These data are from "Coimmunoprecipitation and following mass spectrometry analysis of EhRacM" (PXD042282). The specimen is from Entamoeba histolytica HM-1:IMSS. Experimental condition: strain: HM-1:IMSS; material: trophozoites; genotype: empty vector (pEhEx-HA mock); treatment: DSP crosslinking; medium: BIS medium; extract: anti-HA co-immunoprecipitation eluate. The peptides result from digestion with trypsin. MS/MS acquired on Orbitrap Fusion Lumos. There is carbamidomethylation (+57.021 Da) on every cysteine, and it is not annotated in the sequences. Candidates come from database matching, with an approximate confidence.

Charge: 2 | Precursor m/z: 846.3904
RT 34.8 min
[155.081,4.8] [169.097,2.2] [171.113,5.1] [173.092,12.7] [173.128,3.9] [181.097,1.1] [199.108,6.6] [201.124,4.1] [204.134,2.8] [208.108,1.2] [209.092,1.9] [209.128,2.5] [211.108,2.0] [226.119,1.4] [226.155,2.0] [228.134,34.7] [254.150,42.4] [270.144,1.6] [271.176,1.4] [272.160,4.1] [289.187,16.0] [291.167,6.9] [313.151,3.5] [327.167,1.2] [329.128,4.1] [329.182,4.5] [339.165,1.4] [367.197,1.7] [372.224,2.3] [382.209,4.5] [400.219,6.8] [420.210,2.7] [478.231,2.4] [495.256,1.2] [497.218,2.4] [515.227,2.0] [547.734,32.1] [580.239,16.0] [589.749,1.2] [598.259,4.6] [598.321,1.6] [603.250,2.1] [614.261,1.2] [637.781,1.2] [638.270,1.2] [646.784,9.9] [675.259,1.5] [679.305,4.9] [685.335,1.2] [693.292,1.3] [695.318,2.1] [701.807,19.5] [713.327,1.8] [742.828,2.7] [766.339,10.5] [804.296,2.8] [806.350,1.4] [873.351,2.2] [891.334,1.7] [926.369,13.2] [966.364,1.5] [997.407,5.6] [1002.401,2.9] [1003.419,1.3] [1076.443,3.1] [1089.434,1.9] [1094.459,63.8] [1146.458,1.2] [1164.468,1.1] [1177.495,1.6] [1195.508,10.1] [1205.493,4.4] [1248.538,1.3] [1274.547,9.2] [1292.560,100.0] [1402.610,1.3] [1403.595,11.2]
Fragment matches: 204.134 (y2+), 291.167 (y3+), 420.210 (y4+), 580.239 (y5+), 679.305 (y6+), 766.339 (y7+), 926.369 (y8+), 997.407 (y9+), 1094.459 (y10+), 547.734 (y10++), 1195.508 (y11+), 598.259 (y11++), 1292.560 (y12+), 646.784 (y12++), 173.092 (b2+), 272.160 (b3+), 400.219 (b4+), 598.321 (b6+), 1076.443 (y10-H2O+), 1177.495 (y11-H2O+), 589.749 (y11-NH3++), 1274.547 (y12-H2O+), 637.781 (y12-H2O++), 638.270 (y12-NH3++), 1402.610 (y13-H2O+), 1403.595 (y13-NH3+), 701.807 (y13-H2O++), 155.081 (b2-H2O+), 254.150 (b3-H2O+), 382.209 (b4-H2O+), 372.224 (a4+), 169.097 (internal PA), 171.113 (internal PT-CO), 173.128 (internal TV-CO), 181.097 (internal PT-H2O), 199.108 (internal PT), 201.124 (internal TV), 226.119 (internal QP), 228.134 (internal VQ), 270.144 (internal TPA), 327.167 (internal QPT), 329.128 (internal PAC), 329.182 (internal TVQ), 367.197 (internal PTPA), 515.227 (internal PACSV), 614.261 (internal PTPACS), 675.259 (internal PACSVC)
Possible peptides:
- ATVQPTPACSVCESGK 0.99
Theoretical neutral mass: 1690.7655 Da
Observed mass: 1690.766 Da
Residues the ladder does not order: A1-T2, G15-K16